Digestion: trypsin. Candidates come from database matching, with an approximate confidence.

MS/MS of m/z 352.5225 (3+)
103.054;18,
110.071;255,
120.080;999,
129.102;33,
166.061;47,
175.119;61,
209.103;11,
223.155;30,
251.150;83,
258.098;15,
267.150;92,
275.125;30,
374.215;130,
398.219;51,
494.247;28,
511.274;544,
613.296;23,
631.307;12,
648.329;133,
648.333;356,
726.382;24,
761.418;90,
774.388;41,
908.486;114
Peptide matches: {"FFLHHAQR": "very strong"}
Formula: C50H70N16O10; Monoisotopic mass: 1054.5461 Da; Explained intensity: 90%; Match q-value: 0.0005
Annotation:
120.08	immonium F
511.27	y4
648.33	y5
110.07	immonium H
374.22	y3
908.49	y7
267.15	a2
761.42	y6
251.15	internal-LH
175.12	y1
398.22	internal-FLH
223.16	internal-LH-CO
275.13	internal-HH
494.25	y4-NH3
631.31	y5-NH3
209.10	internal-HA